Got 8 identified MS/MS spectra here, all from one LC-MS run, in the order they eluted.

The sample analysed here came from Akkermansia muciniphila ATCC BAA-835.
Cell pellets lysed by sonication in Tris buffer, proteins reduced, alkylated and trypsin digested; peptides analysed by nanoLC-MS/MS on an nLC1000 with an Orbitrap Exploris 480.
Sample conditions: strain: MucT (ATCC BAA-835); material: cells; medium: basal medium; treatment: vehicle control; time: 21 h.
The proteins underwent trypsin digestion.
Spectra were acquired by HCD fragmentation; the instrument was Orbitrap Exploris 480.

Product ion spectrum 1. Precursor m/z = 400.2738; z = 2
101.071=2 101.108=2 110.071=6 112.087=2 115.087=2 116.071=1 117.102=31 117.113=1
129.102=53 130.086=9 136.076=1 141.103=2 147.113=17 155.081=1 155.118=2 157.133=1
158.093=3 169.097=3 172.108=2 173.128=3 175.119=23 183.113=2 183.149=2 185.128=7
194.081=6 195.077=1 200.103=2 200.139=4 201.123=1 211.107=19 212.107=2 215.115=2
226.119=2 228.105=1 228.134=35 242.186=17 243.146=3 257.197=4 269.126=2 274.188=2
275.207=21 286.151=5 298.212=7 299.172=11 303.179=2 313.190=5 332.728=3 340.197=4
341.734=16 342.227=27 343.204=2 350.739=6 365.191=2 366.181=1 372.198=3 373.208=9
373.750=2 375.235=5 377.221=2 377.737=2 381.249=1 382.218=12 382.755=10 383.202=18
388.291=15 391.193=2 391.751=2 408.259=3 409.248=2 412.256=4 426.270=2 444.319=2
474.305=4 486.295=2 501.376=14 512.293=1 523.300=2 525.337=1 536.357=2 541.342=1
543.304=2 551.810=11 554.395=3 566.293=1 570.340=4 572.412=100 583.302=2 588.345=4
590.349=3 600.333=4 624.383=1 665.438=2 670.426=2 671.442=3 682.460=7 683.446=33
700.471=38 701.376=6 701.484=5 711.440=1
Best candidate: VQALLKK
P(correct): 99%
Modified residues: none | Calculated monoisotopic mass: 798.5327 Da | From protein: Iron-containing alcohol dehydrogenase (Amuc_1911, B2UNK9) | Protein positions: 51-57 | Taxon: Akkermansia muciniphila | Observed mass: 798.533 Da | Residues whose order the peaks leave open: none
Fragment ions:
- y1 +K, 147.11
- y2 +K, 275.21
- y3 +L, 388.29
- y4 +L, 501.38
- y5 +A, 572.41
- y6 +Q, 700.47
- y6^2, 350.74
- b2 +VQ, 228.13
- b3 +A, 299.17
- b4 +L, 412.26
- b5 +L, 525.34
- y1-H2O, 129.10
- y1-NH3, 130.09
- y2-H2O, 257.20
- y6-NH3, 683.45
- y6-NH3^2, 342.23
- b2-NH3, 211.11
- a2, 200.14
- AL-CO internal, 157.13
- QA-CO internal, 172.11
- AL internal, 185.13
- QA internal, 200.10
- LK internal, 242.19
- ALL internal, 298.21
- QALL internal, 426.27
- imm. Q, 101.07
- imm. K, 101.11

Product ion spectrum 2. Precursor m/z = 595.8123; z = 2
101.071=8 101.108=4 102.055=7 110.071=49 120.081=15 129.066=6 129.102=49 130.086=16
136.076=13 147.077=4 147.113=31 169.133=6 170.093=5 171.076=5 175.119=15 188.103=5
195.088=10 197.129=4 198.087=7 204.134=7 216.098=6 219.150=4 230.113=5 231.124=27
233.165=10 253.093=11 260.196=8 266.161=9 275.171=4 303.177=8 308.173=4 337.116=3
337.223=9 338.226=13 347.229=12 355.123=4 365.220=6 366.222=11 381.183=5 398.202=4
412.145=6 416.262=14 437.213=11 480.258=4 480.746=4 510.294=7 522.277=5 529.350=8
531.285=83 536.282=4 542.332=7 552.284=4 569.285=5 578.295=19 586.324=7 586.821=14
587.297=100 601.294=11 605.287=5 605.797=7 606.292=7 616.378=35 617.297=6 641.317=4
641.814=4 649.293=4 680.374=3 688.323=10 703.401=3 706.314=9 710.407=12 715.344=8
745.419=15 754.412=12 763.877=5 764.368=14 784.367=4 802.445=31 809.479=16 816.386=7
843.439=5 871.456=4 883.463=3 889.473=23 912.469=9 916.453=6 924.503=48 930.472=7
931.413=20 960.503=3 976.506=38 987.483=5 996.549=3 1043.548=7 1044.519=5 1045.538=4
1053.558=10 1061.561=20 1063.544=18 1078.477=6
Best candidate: HGLEPDGPLAGK
P(correct): 99%
Modified residues: none | Calculated monoisotopic mass: 1189.6091 Da | From protein: RNA helicase (Amuc_0808, B2UQA6) | Protein positions: 868-879 | Taxon: Akkermansia muciniphila | Observed mass: 1189.610 Da | Residues whose order the peaks leave open: P5-D6, P8-L9
Fragment ions:
- y1 +K, 147.11
- y2 +G, 204.13
- y3 +A, 275.17
- y6 +GPL, 542.33
- y8 +PD, 754.41
- y9 +E, 883.46
- y10 +L, 996.55
- y11 +G, 1053.56
- b2 +HG, 195.09
- b3 +L, 308.17
- b4 +E, 437.21
- b6 +PD, 649.29
- b7 +G, 706.31
- b9 +PL, 916.45
- b10 +A, 987.48
- b11 +G, 1044.52
- y1-H2O, 129.10
- y1-NH3, 130.09
- prec-NH3^2, 587.30
- imm. K, 101.11
- imm. E, 102.06
- imm. H, 110.07
Looks chimeric with: KHDVSLYSLK/2 at m/z 595.33, with y2 260.20, b2 266.16, y3 347.23, b4 480.26, y4 510.29, b6 680.37, y6 710.41, y7 809.48, b7 843.44, y8 924.50, b8 930.47, b9 1043.55, y9 1061.56

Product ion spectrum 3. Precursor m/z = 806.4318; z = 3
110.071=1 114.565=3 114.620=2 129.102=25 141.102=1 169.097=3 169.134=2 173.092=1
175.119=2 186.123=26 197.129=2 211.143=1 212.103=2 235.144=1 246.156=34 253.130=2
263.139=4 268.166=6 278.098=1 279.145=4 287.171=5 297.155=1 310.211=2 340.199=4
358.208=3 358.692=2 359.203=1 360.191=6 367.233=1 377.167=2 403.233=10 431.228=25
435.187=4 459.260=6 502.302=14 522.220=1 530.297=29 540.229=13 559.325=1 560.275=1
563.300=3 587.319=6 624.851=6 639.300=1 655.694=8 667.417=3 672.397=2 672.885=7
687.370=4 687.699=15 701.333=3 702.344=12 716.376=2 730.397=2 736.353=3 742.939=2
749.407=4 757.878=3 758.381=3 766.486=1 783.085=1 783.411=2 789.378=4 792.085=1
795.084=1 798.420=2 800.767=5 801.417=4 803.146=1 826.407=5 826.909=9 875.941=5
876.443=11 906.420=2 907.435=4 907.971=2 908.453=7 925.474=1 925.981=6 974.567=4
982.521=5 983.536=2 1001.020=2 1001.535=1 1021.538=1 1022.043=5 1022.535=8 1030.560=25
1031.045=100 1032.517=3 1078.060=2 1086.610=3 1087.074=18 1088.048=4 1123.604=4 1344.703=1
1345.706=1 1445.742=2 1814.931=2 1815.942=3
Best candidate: ATGKPLVVHLHASQFDRAGADAR
P(correct): 99%
Modified residues: none | Calculated monoisotopic mass: 2416.2724 Da | From protein: starch synthase (Amuc_1869, B2UN72) | Protein positions: 174-196 | Taxon: Akkermansia muciniphila | Observed mass: 2416.274 Da | Residues whose order the peaks leave open: A1-T2, G3-K4, P5-L6, H11-D16, A18-D21
Fragment ions:
- y1 +R, 175.12
- y2 +A, 246.16
- y6, 560.28
- y7 +R, 716.38
- y7^2, 358.69
- y13^2, 701.33
- y14^2 +L, 757.88
- y15^2 +H, 826.41
- y16^2 +V, 875.94
- y17^2 +V, 925.47
- b2 +AT, 173.09
- b4 +GK, 358.21
- b7 +PLV, 667.42
- b8 +V, 766.49
- y19-H2O^2, 1021.54
- b3-H2O, 212.10
- b4-H2O, 340.20
- b21-NH3^2, 1078.06
- imm. H, 110.07
- y14^2 iso1, 758.38
- y15^2 iso1, 826.91

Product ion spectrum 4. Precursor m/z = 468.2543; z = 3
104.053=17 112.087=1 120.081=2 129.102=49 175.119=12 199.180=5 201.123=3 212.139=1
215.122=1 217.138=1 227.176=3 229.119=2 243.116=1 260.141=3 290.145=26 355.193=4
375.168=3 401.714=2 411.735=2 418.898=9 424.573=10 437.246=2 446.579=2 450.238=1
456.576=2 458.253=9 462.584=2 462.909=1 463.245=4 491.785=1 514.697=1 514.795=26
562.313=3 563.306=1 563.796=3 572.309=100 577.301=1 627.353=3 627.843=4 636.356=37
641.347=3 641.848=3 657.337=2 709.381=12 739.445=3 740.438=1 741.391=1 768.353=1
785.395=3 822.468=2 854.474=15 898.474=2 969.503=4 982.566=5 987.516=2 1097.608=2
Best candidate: MKDILQLRDDR
P(correct): 99%
Modified residues: none | Calculated monoisotopic mass: 1401.7398 Da | From protein: TPR repeat-containing protein (Amuc_1776, B2UMN8) | Protein positions: 517-527 | Taxon: Akkermansia muciniphila | Observed mass: 1401.741 Da | Residues whose order the peaks leave open: Q6-D9
Fragment ions:
- y1 +R, 175.12
- y2 +D, 290.15
- y6^2, 401.71
- y7^2 +L, 458.25
- y8^2 +I, 514.80
- y9^2 +D, 572.31
- y10^2 +K, 636.36
- y10^3, 424.57
- b2 +MK, 260.14
- b3 +D, 375.17
- y5-NH3, 657.34
- y6-NH3, 785.40
- y7-NH3, 898.47
- y9-H2O^2, 563.31
- y9-NH3^2, 563.80
- y10-H2O^2, 627.35
- y10-NH3^2, 627.84
- b2-NH3, 243.12
- DI-CO internal, 201.12
- DI internal, 229.12
- imm. M, 104.05
- imm. R-NH3, 112.09
Looks chimeric with: ILFVGCKR/2 at m/z 468.28, with b2 227.18, y4 463.25, y5 562.31, y6 709.38, y7 822.47

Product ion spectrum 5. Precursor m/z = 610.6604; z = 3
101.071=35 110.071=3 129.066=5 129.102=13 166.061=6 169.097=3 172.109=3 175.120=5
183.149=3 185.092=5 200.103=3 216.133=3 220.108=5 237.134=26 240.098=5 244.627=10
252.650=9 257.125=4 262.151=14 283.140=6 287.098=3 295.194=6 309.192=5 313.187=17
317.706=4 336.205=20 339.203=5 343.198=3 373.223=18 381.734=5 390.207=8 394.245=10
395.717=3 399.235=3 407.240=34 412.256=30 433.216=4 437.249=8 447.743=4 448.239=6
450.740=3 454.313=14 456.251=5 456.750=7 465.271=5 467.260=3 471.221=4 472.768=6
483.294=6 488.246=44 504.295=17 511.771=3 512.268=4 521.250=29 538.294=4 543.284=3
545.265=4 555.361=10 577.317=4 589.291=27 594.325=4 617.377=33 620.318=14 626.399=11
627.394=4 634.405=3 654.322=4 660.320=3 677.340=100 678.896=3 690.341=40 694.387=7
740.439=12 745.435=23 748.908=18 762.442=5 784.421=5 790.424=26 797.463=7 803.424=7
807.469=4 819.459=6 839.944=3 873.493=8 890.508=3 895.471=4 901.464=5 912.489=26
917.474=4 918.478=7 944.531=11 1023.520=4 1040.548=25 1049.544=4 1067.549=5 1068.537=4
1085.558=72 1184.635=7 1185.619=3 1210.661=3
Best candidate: VRVVTANGDQLGVMNTR
P(correct): 99%
Modified residues: none | Calculated monoisotopic mass: 1828.9578 Da | From protein: Translation initiation factor IF-3 (infC, B2UMJ5) | Protein positions: 32-48 | Taxon: Akkermansia muciniphila | Observed mass: 1828.959 Da | Residues whose order the peaks leave open: V1-V4, N15-T16
Fragment ions:
- y1 +R, 175.12
- y3 +NT, 390.21
- y4 +M, 521.25
- y5 +V, 620.32
- y6 +G, 677.34
- y7 +L, 790.42
- y7^2, 395.72
- y8 +Q, 918.48
- b4, 454.31
- b5 +T, 555.36
- b6 +A, 626.40
- b7 +N, 740.44
- b8 +G, 797.46
- b8^2, 399.24
- b9 +D, 912.49
- b9^2, 456.75
- b10 +Q, 1040.55
- b11^2 +L, 577.32
- b12 +G, 1210.66
- y8-NH3, 901.46
- y8-H2O^2, 450.74
- b9-NH3, 895.47
- b9-H2O^2, 447.74
- b9-NH3^2, 448.24
- b10-NH3, 1023.52
- b10-H2O^2, 511.77
- b10-NH3^2, 512.27
- NGD internal, 287.10
- imm. Q, 101.07
Looks chimeric with: VHVAPLQQAPSKVPANLTTPESR/4 at m/z 610.84, with b2 237.13, y2 262.15, b3 336.21, b4 407.24, y4 488.25, b5 504.30, y5 589.29, b6 617.38, y6 690.34, b7 745.44, y7 803.42, b8 873.49, y8 917.47, b9 944.53, y10 1085.56

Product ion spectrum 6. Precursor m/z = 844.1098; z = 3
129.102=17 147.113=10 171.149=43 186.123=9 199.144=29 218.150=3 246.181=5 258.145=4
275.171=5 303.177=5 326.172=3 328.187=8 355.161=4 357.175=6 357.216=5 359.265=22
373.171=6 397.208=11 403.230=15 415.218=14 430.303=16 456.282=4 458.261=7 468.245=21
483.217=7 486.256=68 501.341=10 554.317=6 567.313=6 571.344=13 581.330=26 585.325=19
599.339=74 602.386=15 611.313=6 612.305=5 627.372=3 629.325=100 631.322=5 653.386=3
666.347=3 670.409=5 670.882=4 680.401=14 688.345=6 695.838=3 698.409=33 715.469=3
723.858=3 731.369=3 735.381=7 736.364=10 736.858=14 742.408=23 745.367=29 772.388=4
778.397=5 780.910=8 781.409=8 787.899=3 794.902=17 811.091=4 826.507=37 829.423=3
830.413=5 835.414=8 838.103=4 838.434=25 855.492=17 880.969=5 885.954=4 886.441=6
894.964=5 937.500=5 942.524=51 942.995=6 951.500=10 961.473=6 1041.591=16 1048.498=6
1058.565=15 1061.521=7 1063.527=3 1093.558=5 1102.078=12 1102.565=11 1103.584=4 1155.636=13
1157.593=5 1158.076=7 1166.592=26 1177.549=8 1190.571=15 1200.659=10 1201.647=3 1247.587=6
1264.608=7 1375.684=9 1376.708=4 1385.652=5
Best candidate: VVESPYRTEEGKNVSLIPEGAQK
P(correct): 99%
Modified residues: none | Calculated monoisotopic mass: 2529.3075 Da | From protein: ATP-dependent zinc metalloprotease FtsH (ftsH, B2UMY1) | Protein positions: 130-152 | Taxon: Akkermansia muciniphila | Observed mass: 2529.308 Da | Residues whose order the peaks leave open: P5-E9, P18-E19, G20-A21
Fragment ions:
- y1 +K, 147.11
- y2 +Q, 275.17
- y4 +GA, 403.23
- y6 +PE, 629.33
- y7 +I, 742.41
- y8 +L, 855.49
- y9 +S, 942.52
- y10 +V, 1041.59
- y11 +N, 1155.64
- y13^2 +GK, 670.88
- y20^2, 1102.08
- y21^2 +E, 1166.59
- y22^3 +V, 811.09
- b2 +VV, 199.14
- b3 +E, 328.19
- b4 +S, 415.22
- b9, 1061.52
- b10 +E, 1190.57
- b11 +G, 1247.59
- b12 +K, 1375.68
- b12^2, 688.35
- b13^2 +N, 745.37
- b14^2 +V, 794.90
- b16^2 +SL, 894.96
- b17^2 +I, 951.50
- y1-H2O, 129.10
- y2-NH3, 258.15
- y6-H2O, 611.31
- y20-NH3^2, 1093.56
- y21-H2O^2, 1157.59
- y21-NH3^2, 1158.08
- b4-H2O, 397.21
- b13-H2O^2, 736.36
- b13-NH3^2, 736.86
- b16-H2O^2, 885.95
- b16-NH3^2, 886.44
- b17-NH3^2, 943.00
- a2, 171.15
- prec-H2O^3, 838.10
- GK internal, 186.12
- PEGA internal, 355.16
- PEGAQ internal, 483.22

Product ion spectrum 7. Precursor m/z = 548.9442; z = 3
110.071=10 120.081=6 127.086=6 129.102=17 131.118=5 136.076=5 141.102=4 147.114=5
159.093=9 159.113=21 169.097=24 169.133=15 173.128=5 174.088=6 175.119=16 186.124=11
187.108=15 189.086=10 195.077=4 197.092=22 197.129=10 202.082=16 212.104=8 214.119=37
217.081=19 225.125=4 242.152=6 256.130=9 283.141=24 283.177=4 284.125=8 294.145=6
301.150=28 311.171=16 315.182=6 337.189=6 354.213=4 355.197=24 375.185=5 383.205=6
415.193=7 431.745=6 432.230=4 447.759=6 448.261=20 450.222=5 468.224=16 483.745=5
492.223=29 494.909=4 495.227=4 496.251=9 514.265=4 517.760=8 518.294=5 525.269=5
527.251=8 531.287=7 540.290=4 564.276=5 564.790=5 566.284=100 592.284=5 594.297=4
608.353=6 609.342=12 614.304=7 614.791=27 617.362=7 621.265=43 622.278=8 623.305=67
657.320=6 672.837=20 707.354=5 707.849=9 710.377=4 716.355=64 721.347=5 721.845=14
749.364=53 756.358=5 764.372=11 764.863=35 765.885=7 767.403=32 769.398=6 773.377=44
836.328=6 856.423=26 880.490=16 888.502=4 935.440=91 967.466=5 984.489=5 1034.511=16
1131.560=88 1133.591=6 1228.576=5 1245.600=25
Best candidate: VNSVNPVWKEGMER
P(correct): 99%
Modified residues: none | Calculated monoisotopic mass: 1643.8090 Da | From protein: Alpha-glucosidase (Amuc_1870, B2UN73) | Protein positions: 335-348 | Taxon: Akkermansia muciniphila | Observed mass: 1643.811 Da | Residues whose order the peaks leave open: G11-E13
Fragment ions:
- y1 +R, 175.12
- y4 +GME, 492.22
- y5 +E, 621.27
- y6 +K, 749.36
- y6^2, 375.19
- y7 +W, 935.44
- y7^2, 468.22
- y8 +V, 1034.51
- y8^2, 517.76
- y9 +P, 1131.56
- y9^2, 566.28
- y10 +N, 1245.60
- y10^2, 623.31
- y11^2 +V, 672.84
- y12^2 +S, 716.36
- y13^2 +N, 773.38
- b2 +VN, 214.12
- b3 +S, 301.15
- b5 +VN, 514.27
- b7 +PV, 710.38
- y10-NH3, 1228.58
- y10-H2O^2, 614.30
- y10-NH3^2, 614.79
- y12-H2O^2, 707.35
- y13-H2O^2, 764.37
- y13-NH3^2, 764.86
- b2-NH3, 197.09
- b3-H2O, 283.14
- b3-NH3, 284.13
- b5-H2O, 496.25
- a2, 186.12
- SV-CO internal, 159.11
- SV-H2O internal, 169.10
- PV-CO internal, 169.13
- NS-CO internal, 174.09
- SV internal, 187.11
- PV internal, 197.13
- NS internal, 202.08
- NP internal, 212.10
- VNP internal, 311.17
- WK internal, 315.18
- PVW internal, 383.21
- NSVN internal, 415.19
- imm. W, 159.09

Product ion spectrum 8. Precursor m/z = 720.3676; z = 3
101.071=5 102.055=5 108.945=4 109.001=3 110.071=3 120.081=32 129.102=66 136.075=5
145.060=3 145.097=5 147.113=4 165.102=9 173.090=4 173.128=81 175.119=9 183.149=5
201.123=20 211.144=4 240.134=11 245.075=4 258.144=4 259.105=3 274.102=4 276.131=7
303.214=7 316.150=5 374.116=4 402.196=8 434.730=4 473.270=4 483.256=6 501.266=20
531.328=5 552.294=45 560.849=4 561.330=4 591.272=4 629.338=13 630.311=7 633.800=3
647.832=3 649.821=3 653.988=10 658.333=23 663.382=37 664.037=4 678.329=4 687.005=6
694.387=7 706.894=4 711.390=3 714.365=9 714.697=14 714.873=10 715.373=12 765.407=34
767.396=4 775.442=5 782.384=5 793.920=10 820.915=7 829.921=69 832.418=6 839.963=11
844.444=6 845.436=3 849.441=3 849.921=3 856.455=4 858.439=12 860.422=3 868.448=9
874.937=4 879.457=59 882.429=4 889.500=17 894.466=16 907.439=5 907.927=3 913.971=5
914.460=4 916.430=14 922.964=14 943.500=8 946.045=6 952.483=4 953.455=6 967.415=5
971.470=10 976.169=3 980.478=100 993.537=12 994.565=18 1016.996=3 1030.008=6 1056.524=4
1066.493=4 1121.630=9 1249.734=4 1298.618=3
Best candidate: SGEKVETLPDGSVRIPGMMR
P(correct): 99%
Modified residues: none | Calculated monoisotopic mass: 2158.0875 Da | From protein: HlyC/CorC family transporter (Amuc_0381, B2UNA8) | Protein positions: 349-368 | Taxon: Akkermansia muciniphila | Observed mass: 2158.081 Da | Residues whose order the peaks leave open: S1-G2, P9-D10, G11-I15, P16-M19
Fragment ions:
- y1 +R, 175.12
- y5, 591.27
- y10^2, 552.29
- y12^2 +PD, 658.33
- y13^2 +L, 714.87
- y14^2 +T, 765.41
- y15^2 +E, 829.92
- y16^2 +V, 879.46
- y17^2 +K, 943.50
- y17^3, 629.34
- b2 +SG, 145.06
- b3 +E, 274.10
- b4 +K, 402.20
- b5 +V, 501.27
- b6 +E, 630.31
- b8 +TL, 844.44
- b10 +PD, 1056.52
- y12-NH3, 1298.62
- y12-NH3^2, 649.82
- y15-H2O^2, 820.92
- b5-H2O, 483.26
- a5, 473.27
- prec-H2O^3, 714.37
- prec-NH3^3, 714.70
- imm. E, 102.06
- y13^2 iso1, 715.37